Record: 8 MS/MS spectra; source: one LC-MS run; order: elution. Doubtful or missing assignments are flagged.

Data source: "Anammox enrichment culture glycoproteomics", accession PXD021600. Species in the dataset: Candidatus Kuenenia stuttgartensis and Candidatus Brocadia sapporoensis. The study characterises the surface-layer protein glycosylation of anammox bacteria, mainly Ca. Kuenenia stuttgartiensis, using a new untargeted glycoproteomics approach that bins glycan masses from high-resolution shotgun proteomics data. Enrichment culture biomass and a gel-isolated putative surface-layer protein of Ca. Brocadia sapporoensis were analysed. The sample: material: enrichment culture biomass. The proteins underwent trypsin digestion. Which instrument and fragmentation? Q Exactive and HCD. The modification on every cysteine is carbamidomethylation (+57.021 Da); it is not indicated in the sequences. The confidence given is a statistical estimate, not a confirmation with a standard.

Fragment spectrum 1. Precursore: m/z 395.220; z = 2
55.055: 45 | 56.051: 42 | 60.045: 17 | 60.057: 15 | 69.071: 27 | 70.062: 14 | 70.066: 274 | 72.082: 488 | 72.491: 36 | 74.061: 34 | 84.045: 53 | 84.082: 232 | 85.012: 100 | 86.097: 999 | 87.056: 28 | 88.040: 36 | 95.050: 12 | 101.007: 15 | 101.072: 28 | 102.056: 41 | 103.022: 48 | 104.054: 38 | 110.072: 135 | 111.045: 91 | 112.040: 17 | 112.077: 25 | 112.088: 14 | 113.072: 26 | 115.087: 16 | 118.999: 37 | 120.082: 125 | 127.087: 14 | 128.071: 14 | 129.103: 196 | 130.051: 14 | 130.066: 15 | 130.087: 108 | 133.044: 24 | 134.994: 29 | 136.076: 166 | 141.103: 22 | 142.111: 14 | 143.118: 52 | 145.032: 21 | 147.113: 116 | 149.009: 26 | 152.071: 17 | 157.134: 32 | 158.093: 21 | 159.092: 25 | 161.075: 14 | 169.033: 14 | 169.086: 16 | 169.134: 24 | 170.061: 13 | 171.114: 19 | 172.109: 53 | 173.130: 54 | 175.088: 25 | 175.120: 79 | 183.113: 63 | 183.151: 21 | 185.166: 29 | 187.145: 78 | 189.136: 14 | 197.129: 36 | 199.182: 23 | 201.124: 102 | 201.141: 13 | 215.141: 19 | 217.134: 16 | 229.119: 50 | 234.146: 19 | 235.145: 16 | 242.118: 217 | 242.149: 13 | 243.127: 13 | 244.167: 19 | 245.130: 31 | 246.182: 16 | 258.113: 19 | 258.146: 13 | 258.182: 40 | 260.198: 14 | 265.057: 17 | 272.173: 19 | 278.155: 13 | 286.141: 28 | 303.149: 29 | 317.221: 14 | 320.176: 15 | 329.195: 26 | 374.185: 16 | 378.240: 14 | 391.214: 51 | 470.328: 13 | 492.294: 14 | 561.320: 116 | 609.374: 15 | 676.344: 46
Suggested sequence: LDGLAMR(me), 70%
Observed mass: 788.425 Da
Matched peaks: 189.136 -> y1, 320.176 -> y2, 391.214 -> y3, 561.320 -> y5, 676.344 -> y6, 229.119 -> b2, 286.141 -> b3, 172.109 -> y1-NH3, 303.149 -> y2-NH3, 374.185 -> y3-NH3, 201.124 -> a2, 258.146 -> a3, 242.149 -> internal GLA, 86.097 -> immonium L/I, 88.040 -> immonium D, 104.054 -> immonium M

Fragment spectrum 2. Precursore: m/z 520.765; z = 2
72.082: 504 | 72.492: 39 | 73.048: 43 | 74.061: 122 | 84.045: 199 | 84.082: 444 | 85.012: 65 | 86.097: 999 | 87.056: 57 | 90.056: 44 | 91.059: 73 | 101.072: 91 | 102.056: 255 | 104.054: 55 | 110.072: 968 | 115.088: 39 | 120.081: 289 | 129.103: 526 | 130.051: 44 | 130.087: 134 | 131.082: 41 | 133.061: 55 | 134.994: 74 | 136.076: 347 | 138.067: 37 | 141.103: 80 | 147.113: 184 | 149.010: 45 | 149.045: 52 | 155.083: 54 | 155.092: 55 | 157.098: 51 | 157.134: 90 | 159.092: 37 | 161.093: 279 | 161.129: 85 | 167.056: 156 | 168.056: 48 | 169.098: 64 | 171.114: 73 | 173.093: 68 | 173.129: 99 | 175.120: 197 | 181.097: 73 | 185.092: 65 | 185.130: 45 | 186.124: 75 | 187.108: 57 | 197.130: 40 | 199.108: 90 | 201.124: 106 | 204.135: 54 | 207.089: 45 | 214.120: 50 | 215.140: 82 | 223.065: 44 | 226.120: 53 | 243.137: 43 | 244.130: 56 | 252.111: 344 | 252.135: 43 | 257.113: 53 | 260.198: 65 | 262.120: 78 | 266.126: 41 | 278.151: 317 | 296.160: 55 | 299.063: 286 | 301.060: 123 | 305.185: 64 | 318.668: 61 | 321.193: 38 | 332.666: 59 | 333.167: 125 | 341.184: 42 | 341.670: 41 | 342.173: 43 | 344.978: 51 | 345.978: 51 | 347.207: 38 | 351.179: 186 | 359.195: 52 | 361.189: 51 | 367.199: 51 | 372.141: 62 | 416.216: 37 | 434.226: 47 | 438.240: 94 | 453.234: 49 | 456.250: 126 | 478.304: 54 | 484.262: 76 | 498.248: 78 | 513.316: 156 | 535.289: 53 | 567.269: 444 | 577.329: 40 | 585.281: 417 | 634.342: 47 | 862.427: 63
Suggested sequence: HNVFSPPTAA, 99%
Formula: C47H69N13O14; Observed mass: 1039.515 Da; Termini: one end was not made by the enzyme
Matched peaks: 90.056 -> y1, 161.093 -> y2, 359.195 -> y4, 456.250 -> y5, 252.111 -> b2, 351.179 -> b3, 498.248 -> b4, 585.281 -> b5, 341.670 -> b6++, 244.130 -> y3-H2O, 341.184 -> y4-H2O, 438.240 -> y5-H2O, 333.167 -> b3-H2O, 567.269 -> b5-H2O, 332.666 -> b6-H2O++, 862.427 -> b8-H2O, 278.151 -> internal PPT-H2O, 296.160 -> internal PPT, 361.189 -> internal NVF, 367.199 -> internal PPTA, 72.082 -> immonium V, 74.061 -> immonium T, 87.056 -> immonium N, 110.072 -> immonium H, 120.081 -> immonium F

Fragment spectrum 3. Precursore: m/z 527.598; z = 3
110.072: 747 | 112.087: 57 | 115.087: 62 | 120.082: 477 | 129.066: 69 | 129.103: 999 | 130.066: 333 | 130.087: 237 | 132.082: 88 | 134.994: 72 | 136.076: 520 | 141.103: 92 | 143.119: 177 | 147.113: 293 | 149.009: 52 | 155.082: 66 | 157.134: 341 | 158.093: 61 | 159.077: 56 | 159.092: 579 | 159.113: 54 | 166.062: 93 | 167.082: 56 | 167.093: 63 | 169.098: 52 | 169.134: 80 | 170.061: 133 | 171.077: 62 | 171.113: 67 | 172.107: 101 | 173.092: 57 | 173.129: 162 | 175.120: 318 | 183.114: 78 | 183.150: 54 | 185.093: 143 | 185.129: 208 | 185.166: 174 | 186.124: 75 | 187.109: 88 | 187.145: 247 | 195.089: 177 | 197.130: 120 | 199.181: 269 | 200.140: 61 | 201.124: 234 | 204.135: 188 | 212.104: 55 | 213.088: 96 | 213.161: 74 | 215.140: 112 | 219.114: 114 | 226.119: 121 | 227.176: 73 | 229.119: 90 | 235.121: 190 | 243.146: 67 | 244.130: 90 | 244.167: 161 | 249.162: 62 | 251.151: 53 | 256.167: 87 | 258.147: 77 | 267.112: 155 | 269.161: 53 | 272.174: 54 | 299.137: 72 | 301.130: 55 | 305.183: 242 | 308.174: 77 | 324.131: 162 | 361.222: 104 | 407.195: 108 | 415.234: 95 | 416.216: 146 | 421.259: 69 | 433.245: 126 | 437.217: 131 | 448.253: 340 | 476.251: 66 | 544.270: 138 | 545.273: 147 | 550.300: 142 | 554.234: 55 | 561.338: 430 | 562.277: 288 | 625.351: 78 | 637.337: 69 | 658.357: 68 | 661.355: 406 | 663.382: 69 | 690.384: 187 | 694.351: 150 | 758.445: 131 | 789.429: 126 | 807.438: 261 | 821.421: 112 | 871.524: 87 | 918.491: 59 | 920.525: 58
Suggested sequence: DKYPSNWELSTAR(me), 35%
Observed mass: 1579.772 Da
Matched peaks: 361.222 -> y3, 448.253 -> y4, 561.338 -> y5, 690.384 -> y6, 244.130 -> b2, 407.195 -> b3, 172.107 -> y1-NH3, 243.146 -> y2-NH3, 226.119 -> b2-H2O, 136.076 -> immonium Y, 159.092 -> immonium W

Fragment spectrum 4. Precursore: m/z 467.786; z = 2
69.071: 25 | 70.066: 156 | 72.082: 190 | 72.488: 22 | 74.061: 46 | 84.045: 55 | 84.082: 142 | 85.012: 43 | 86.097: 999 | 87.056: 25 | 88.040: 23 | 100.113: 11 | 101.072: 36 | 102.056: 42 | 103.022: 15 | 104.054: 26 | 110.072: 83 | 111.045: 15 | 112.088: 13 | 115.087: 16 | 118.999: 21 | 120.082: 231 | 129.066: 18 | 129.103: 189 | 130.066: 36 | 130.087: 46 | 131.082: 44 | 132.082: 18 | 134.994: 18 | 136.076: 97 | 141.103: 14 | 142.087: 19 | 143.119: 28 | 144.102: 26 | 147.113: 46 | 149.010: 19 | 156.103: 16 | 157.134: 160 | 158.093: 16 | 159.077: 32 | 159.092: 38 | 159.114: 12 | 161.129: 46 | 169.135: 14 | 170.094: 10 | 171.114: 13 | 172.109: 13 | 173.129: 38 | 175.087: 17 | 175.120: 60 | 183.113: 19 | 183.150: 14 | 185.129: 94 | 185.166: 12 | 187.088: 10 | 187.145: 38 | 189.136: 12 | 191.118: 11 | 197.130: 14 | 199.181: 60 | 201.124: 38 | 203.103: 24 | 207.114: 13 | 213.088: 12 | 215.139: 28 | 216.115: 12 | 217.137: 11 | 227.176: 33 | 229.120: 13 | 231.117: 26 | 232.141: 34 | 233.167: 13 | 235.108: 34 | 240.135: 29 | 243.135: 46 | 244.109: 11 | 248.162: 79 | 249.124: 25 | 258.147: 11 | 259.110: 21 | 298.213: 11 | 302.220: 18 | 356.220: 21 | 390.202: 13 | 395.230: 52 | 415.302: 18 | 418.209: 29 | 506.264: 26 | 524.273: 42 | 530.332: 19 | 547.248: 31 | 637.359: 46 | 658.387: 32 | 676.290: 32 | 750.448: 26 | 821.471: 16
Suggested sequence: not identified
Observed mass: 933.557 Da

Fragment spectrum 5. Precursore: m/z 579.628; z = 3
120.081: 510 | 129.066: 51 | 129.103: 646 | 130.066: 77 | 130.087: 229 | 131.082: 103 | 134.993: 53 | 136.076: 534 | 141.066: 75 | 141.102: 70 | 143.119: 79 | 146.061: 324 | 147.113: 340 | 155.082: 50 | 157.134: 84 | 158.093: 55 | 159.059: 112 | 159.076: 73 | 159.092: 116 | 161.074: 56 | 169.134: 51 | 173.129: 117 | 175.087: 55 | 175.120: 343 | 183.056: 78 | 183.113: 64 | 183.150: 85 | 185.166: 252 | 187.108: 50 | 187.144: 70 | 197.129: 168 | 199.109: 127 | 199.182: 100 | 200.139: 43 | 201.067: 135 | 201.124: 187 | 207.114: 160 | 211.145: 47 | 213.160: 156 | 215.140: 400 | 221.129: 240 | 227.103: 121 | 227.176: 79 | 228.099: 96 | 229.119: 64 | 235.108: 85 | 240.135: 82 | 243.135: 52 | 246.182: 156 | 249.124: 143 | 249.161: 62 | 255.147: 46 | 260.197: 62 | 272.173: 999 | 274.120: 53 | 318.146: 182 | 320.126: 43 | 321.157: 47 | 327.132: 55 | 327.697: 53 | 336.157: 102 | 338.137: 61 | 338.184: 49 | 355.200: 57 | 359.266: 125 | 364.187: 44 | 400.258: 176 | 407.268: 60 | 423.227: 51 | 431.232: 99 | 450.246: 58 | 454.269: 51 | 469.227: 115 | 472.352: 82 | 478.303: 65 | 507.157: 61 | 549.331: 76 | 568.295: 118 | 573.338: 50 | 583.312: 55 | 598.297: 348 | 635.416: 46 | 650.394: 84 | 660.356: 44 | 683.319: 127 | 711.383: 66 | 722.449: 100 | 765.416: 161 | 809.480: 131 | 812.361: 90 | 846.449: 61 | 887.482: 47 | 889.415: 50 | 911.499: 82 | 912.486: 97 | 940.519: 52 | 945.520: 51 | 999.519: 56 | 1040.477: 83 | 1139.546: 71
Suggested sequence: ELPEKVEVEDVMYR isolated at M+1, 98%
Formula: C76H122N18O26S; Protein match: Uncharacterized protein (KsCSTR_28710, A0A2C9CJV6); Observed mass: 1735.862 Da (M+1 peak)
Matched peaks: 175.120 -> y1, 338.184 -> y2, 568.295 -> y4, 683.319 -> y5, 812.361 -> y6, 1040.477 -> y8, 1139.546 -> y9, 243.135 -> b2, 469.227 -> b4, 158.093 -> y1-NH3, 321.157 -> y2-NH3, 215.140 -> a2, 136.076 -> immonium Y

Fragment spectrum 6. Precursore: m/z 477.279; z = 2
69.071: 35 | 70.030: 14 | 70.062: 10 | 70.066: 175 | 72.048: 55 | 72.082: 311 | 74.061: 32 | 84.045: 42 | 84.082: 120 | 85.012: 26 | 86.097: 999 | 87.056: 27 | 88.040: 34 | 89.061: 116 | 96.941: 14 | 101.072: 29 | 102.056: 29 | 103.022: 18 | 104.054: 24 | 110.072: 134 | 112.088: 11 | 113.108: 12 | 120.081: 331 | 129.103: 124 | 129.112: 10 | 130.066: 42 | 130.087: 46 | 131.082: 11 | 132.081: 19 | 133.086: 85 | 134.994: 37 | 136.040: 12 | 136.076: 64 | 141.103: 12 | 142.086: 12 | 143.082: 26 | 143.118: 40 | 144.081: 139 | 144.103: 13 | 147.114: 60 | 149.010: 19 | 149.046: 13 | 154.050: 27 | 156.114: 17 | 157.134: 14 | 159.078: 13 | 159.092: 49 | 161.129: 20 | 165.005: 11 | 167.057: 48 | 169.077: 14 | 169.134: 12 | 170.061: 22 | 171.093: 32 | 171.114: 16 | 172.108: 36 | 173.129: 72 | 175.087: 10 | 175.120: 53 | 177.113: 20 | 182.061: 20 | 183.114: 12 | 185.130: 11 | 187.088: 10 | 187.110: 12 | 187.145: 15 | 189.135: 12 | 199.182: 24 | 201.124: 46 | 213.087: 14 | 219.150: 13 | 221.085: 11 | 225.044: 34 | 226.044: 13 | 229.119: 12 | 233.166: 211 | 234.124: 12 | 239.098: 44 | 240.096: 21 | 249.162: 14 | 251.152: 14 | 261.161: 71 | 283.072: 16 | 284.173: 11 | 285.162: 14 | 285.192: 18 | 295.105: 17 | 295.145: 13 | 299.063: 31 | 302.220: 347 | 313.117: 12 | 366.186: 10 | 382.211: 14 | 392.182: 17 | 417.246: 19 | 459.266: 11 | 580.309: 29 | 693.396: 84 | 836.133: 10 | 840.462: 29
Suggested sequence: IFIYDIR(me), 90%
Formula: C47H72N10O11; Observed mass: 952.543 Da
Matched peaks: 189.135 -> y1, 302.220 -> y2, 417.246 -> y3, 580.309 -> y4, 693.396 -> y5, 840.462 -> y6, 261.161 -> b2, 172.108 -> y1-NH3, 285.192 -> y2-NH3, 233.166 -> a2, 201.124 -> internal DI-CO, 229.119 -> internal DI, 392.182 -> internal IYD, 86.097 -> immonium L/I, 88.040 -> immonium D, 120.081 -> immonium F, 136.076 -> immonium Y

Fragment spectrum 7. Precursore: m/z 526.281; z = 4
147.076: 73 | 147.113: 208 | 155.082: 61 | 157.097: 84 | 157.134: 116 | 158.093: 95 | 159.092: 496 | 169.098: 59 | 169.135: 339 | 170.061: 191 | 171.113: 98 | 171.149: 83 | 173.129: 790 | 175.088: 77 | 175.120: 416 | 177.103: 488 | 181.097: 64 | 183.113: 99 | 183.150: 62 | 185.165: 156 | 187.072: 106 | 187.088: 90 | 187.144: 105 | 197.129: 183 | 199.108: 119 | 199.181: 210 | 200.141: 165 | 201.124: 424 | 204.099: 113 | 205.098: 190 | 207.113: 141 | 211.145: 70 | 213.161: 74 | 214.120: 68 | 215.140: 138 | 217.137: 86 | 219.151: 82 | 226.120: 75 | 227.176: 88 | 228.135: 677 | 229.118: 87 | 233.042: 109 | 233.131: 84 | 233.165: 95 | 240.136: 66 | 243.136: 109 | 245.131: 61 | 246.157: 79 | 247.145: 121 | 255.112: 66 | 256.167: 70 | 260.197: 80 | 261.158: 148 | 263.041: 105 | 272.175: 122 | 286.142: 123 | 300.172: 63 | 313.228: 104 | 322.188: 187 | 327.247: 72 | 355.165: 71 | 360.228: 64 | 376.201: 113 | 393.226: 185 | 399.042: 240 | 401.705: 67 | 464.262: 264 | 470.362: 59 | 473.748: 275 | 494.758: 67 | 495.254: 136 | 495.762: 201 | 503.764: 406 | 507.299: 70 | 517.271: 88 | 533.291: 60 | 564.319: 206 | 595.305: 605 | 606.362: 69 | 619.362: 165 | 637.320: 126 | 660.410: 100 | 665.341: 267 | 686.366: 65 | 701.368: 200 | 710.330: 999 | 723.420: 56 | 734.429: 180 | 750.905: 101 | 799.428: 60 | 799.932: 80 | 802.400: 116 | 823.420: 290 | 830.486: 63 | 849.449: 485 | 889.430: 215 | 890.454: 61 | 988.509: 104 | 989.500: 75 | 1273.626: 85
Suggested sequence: GFIWPVKGDIVSHFNQTR isolated at M+1, 99%
Formula: C98H145N27O25; Observed mass: 2101.095 Da (M+1 peak)
Matched peaks: 175.120 -> y1, 665.341 -> y5, 802.400 -> y6, 401.705 -> y6++, 889.430 -> y7, 988.509 -> y8, 494.758 -> y8++, 1273.626 -> y11, 637.320 -> y11++, 701.368 -> y12++, 750.905 -> y13++, 799.428 -> y14++, 533.291 -> y14+++, 205.098 -> b2, 849.449 -> b15++, 158.093 -> y1-NH3, 187.088 -> b2-H2O, 300.172 -> b3-H2O, 177.103 -> a2, 286.142 -> internal GDI, 159.092 -> immonium W, 799.932 -> y14++ isotope

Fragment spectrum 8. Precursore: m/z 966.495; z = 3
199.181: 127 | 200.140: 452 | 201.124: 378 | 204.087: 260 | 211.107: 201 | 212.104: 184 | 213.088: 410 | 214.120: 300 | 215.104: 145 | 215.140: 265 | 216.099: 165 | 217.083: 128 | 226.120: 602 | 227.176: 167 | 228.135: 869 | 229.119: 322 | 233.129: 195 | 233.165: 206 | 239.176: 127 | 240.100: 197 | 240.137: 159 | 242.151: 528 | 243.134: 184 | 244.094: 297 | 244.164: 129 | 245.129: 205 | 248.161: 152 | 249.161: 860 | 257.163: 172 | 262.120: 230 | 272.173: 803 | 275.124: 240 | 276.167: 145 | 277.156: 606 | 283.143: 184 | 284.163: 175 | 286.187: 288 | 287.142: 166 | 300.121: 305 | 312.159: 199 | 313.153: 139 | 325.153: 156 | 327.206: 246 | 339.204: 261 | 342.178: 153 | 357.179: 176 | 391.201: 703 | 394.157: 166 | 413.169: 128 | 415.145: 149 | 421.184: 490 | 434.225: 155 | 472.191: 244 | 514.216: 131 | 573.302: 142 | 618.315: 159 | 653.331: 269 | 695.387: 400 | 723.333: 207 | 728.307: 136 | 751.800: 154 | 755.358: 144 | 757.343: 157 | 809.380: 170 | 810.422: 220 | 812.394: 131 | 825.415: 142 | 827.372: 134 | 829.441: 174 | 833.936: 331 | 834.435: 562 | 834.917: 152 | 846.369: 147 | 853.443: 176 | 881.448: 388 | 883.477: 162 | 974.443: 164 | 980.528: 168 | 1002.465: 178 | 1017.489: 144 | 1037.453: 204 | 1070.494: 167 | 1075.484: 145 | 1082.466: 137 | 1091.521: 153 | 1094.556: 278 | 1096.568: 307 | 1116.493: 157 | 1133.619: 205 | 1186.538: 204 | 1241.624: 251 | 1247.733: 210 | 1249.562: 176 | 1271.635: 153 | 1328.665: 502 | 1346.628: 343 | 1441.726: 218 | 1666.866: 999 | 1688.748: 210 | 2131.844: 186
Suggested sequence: YLNVQVDSPDVPQLSFNVADTQYKR isolated at M+1, 98%
Formula: C129H198N34O42; Observed mass: 2896.463 Da (M+1 peak)
Matched peaks: 695.387 -> y5, 810.422 -> y6, 881.448 -> y7, 980.528 -> y8, 1094.556 -> y9, 1241.624 -> y10, 1328.665 -> y11, 1441.726 -> y12, 1666.866 -> y14, 833.936 -> y14++, 883.477 -> y15++, 277.156 -> b2, 391.201 -> b3, 618.315 -> b5, 286.187 -> y2-NH3, 825.415 -> y14-NH3++, 249.161 -> a2, 300.121 -> internal DSP, 312.159 -> internal PDV, 327.206 -> internal LNV, 339.204 -> internal PQL, 342.178 -> internal NVQ, 415.145 -> internal DSPD, 573.302 -> internal PQLSF, 834.435 -> y14++ isotope